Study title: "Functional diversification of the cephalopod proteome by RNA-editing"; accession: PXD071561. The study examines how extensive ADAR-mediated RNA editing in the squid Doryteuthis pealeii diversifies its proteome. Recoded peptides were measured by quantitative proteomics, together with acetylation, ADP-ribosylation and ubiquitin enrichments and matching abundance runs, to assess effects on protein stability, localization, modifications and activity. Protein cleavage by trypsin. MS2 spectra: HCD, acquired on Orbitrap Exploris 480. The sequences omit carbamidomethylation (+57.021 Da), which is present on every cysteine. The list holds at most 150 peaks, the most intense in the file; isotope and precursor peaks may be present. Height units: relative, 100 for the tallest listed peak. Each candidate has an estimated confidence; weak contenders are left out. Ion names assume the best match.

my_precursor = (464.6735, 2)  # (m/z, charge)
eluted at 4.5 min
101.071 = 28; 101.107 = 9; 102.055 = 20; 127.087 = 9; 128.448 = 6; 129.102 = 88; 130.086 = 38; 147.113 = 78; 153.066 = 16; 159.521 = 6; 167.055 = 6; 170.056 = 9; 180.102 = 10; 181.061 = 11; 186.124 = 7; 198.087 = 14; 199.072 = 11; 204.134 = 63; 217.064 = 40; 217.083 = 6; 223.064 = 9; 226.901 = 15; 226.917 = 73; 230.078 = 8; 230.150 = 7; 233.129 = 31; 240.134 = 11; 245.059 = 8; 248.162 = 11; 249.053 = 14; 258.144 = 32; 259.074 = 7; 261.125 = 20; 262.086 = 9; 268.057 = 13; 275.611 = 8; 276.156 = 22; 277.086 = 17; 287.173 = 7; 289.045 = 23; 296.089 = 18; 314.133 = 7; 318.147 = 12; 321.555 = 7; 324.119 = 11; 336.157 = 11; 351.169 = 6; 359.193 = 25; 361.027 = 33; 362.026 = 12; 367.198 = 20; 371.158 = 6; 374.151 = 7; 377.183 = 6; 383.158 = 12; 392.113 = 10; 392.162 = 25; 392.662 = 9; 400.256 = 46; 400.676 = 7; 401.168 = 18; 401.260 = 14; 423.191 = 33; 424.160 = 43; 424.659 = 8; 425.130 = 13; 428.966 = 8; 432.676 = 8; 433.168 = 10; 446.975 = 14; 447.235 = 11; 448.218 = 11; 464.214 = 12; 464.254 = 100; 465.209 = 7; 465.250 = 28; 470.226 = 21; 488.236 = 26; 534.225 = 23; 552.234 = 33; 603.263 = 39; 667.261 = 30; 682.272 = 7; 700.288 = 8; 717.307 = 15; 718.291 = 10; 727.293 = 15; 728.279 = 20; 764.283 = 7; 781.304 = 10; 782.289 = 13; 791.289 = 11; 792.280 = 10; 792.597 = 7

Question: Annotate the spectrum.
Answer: y1 147.113, y2 276.156, y3 423.191, y4 552.234, y5 667.261, y6 781.304, b2 262.086, y1-H2O 129.102, y1-NH3 130.086, y2-H2O 258.144, y3-CH4SO 359.193, y4-CH4SO 488.236, y4-H2O 534.225, y5-CH4SO 603.263, y6-CH4SO 717.307, y6-NH3 764.283, b2-CH4SO 198.087, b2-NH3 245.059, prec-CH4SO^2 432.676, internal-DEM[+15.9949] 392.113, K immonium 101.107, E immonium 102.055

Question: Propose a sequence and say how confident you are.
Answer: M[+15.9949]NDEM[+15.9949]EK
Confidence: high, 99%

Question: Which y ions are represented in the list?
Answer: y1, y2, y3, y4, y5 and y6.

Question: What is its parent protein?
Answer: 60 kDa neurofilament protein (Q01240), residues 237 to 243; number of other genes with the same peptide: 2.

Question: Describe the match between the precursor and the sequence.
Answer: Taking 464.6730 as the calculated m/z, the error equals +1.1 ppm.